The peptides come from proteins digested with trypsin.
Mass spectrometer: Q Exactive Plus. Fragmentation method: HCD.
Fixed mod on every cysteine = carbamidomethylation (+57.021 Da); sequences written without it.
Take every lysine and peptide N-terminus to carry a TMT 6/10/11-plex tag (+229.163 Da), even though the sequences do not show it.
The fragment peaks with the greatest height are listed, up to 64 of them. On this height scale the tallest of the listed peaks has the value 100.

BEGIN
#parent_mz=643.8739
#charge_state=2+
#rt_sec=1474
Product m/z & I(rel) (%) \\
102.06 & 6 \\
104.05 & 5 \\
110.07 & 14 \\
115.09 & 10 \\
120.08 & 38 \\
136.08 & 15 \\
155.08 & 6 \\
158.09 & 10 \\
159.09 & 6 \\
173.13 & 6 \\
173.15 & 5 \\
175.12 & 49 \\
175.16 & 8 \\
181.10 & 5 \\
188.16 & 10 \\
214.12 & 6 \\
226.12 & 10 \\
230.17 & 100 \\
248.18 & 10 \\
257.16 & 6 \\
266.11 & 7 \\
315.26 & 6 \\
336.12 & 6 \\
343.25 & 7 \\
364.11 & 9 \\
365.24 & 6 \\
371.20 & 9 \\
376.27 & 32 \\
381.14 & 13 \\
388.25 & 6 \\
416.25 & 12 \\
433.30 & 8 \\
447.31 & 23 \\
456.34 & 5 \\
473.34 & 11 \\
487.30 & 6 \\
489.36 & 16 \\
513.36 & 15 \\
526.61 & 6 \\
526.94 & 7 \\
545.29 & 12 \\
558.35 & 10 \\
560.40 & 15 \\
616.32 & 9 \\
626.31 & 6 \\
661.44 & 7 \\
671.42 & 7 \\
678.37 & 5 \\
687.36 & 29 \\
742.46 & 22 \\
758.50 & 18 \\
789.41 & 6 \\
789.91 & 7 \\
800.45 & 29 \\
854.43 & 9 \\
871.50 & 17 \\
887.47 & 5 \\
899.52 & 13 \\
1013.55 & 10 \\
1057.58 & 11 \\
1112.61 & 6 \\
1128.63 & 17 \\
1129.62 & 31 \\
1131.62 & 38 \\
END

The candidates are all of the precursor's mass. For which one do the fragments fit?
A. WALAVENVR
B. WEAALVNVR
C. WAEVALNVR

B

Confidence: secure, 99%
Labelled peaks:
imm. E	102.06
y1-NH3	158.09
imm. W	159.09
y1	175.12
cleaved tag	230.17
y2-NH3	257.16
y3-NH3	371.20
a1	388.25
b1	416.25
y4	487.30
b2	545.29
b3	616.32
y6	671.42
b4	687.36
y7	742.46
b5	800.45
y8	871.50
b6	899.52
b7	1013.55
b8	1112.61